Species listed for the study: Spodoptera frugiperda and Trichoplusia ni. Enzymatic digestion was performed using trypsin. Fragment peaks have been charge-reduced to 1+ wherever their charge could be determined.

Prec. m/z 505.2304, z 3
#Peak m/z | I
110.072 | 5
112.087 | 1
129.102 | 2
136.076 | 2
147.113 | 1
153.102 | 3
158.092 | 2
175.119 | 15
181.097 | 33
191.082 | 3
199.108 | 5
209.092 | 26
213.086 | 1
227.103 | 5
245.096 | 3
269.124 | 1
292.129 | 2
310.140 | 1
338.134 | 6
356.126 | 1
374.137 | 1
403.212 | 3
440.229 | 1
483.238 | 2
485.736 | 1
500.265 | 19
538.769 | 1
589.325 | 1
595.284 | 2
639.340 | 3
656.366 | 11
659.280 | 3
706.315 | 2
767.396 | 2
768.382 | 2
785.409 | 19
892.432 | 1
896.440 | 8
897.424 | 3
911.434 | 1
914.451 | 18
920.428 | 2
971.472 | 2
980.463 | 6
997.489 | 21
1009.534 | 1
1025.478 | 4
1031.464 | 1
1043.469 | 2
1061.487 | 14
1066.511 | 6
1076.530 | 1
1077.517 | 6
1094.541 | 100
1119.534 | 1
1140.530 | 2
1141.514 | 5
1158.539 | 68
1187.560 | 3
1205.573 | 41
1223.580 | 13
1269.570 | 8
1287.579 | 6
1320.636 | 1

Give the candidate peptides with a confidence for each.
EPEPM(+15.99)EERPPMR
Probability: 0.99

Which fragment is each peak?
175.119: y1, 403.212: y3, 500.265: y4, 656.366: y5, 785.409: y6, 914.451: y7, 1061.487: y8, 1158.539: y9, 1287.579: y10, 227.103: b2, 158.092: y1-NH3, 483.238: y4-NH3, 639.340: y5-NH3, 767.396: y6-H2O, 768.382: y6-NH3, 896.440: y7-H2O, 897.424: y7-NH3, 997.489: y8-CH4SO, 1043.469: y8-H2O, 1094.541: y9-CH4SO, 1140.530: y9-H2O, 1141.514: y9-NH3, 1223.580: y10-CH4SO, 1269.570: y10-H2O, 1320.636: y11-CH4SO, 209.092: b2-H2O, 338.134: b3-H2O, 199.108: a2, 245.096: PM(+15.99) internal, 356.126: EPM(+15.99)-H2O internal, 374.137: EPM(+15.99) internal, 659.280: PM(+15.99)EER internal, 112.087: imm(R-NH3)

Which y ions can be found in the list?
y1, y3, y4, y5, y6, y7, y8, y9 and y10.

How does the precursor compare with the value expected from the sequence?
The computed m/z is 505.2306; the error is therefore -0.5 ppm.

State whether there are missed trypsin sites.
No missed cleavages.